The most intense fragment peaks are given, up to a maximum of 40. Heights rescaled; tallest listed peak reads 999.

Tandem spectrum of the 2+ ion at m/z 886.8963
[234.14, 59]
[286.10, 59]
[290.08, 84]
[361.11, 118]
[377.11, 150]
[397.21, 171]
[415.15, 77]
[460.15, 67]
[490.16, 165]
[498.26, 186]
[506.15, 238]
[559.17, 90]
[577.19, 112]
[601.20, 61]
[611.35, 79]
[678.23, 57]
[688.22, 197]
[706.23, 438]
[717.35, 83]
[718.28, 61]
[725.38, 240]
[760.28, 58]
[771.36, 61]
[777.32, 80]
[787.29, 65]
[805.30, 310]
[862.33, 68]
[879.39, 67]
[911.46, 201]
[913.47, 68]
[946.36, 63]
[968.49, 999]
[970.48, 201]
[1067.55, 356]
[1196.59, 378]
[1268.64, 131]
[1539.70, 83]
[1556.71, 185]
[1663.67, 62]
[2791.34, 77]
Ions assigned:
mz,ion
234.14,y2
397.21,y3
498.26,y4
611.35,y5
725.38,y6
911.46,y7
968.49,y8
1067.55,y9
1196.59,y10
1556.71,y13
377.11,b3
506.15,b4
577.19,b5
706.23,b6
805.30,b7
862.33,b8
1539.70,y13-NH3
559.17,b5-H2O
688.22,b6-H2O
787.29,b7-H2O
290.08,internal EC(cam)
490.16,internal EC(cam)EA
First choice: SEC(cam)EAEVGWNLTYSK
Posterior probability: 0.99
PTMs: carbamidomethylation on C3; Elemental formula: C76H113N19O28S; Monoisotopic mass: 1771.7723 Da; Bond coverage: 12 of 14; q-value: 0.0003; Protein: START domain-containing protein 10 (Stard10, Q9JMD3); Protein positions: 35-49; Observed mass: 1771.778 Da; Order taken from the database: S1-E2, S14-K15

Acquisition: Derived from Mus musculus. Sample conditions: material: sperm from caudal epididymis; time: 8 weeks old; multiplexed genotypes: Tmem232 knockout and wild type. The proteins underwent trypsin digestion. MS used: timsTOF Pro. Processing: isotope clusters collapsed and converted to charge 1; other peaks left as measured.